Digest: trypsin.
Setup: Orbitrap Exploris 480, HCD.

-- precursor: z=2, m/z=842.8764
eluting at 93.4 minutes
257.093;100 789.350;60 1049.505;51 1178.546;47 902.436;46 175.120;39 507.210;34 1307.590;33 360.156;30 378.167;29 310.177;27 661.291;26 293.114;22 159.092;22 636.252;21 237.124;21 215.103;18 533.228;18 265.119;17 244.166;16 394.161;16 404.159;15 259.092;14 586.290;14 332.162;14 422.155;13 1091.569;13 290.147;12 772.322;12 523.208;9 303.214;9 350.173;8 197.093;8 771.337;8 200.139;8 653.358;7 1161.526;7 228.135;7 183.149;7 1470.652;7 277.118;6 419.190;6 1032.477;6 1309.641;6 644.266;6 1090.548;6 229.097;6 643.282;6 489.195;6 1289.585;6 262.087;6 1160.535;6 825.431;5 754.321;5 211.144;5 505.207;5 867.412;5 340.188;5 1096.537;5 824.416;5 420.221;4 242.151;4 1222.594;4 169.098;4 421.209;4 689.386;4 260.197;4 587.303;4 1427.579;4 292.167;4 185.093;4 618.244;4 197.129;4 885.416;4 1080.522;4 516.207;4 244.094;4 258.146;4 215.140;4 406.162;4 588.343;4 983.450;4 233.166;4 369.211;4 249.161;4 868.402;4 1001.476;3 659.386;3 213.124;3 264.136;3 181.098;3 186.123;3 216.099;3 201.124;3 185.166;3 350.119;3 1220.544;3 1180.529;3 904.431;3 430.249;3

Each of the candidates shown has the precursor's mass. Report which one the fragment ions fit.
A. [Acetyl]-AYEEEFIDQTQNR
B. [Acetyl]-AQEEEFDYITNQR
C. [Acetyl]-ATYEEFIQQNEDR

Candidate C. Matched b and y ions: 3 for A, 1 for B and 15 for C.

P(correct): 99%
Interpreted peaks: [(175.120, "y1"), (197.093, "b2-H2O"), (215.103, "b2"), (216.099, "int(NE-CO)"), (237.124, "int(TY-CO)"), (242.151, "int(IQ)"), (244.094, "int(NE)"), (259.092, "int(EE)"), (265.119, "int(TY)"), (277.118, "int(EF)"), (290.147, "y2"), (293.114, "int(YE)"), (350.173, "a3"), (360.156, "b3-H2O"), (378.167, "b3"), (394.161, "int(TYE)"), (406.162, "int(EEF)"), (419.190, "y3"), (422.155, "int(YEE)"), (489.195, "b4-H2O"), (507.210, "b4"), (516.207, "y4-NH3"), (523.208, "int(TYEE)"), (533.228, "y4"), (618.244, "b5-H2O"), (636.252, "b5"), (643.282, "y5-H2O"), (644.266, "y5-NH3"), (661.291, "y5"), (771.337, "y6-H2O"), (772.322, "y6-NH3"), (789.350, "y6"), (885.416, "y7-NH3"), (902.436, "y7"), (1032.477, "y8-NH3"), (1049.505, "y8"), (1160.535, "y9-H2O"), (1161.526, "y9-NH3"), (1178.546, "y9"), (1289.585, "y10-H2O"), (1307.590, "y10"), (1470.652, "y11")]